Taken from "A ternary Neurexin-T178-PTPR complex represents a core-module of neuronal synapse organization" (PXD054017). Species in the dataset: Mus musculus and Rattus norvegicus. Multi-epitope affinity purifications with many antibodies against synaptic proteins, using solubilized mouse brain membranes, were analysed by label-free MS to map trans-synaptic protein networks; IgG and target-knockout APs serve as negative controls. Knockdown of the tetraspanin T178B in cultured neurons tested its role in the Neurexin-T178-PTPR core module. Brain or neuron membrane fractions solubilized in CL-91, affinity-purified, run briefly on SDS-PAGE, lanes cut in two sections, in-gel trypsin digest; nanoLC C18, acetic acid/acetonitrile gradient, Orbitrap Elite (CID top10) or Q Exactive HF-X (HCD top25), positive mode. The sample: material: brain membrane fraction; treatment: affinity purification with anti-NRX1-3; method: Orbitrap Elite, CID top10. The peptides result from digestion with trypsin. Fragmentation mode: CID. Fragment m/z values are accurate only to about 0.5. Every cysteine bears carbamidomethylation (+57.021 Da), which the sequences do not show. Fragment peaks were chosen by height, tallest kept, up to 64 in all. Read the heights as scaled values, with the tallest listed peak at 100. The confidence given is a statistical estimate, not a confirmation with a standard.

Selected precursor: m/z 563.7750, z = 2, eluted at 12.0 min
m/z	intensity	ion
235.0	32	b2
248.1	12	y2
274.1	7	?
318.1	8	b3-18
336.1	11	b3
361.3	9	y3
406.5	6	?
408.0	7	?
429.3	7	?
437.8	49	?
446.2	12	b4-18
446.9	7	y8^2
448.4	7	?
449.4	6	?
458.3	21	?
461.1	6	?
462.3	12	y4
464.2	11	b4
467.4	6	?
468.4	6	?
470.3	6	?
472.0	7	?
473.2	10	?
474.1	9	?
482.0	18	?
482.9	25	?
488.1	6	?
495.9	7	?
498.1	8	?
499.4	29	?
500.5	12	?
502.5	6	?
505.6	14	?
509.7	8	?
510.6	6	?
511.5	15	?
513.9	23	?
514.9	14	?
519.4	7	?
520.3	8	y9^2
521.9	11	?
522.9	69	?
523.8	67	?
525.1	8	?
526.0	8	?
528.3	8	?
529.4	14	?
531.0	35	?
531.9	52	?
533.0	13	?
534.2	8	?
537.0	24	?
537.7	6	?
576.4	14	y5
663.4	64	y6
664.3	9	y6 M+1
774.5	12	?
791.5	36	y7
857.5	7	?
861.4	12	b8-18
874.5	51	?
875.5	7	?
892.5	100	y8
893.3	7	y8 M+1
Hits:
1. SM[+15.9949]TQSNTLTK [high]
Chemical formula: C44H79N13O19S | Error: +1.6 ppm | Matched intensity: 32% | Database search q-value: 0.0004 | Organism: Mus musculus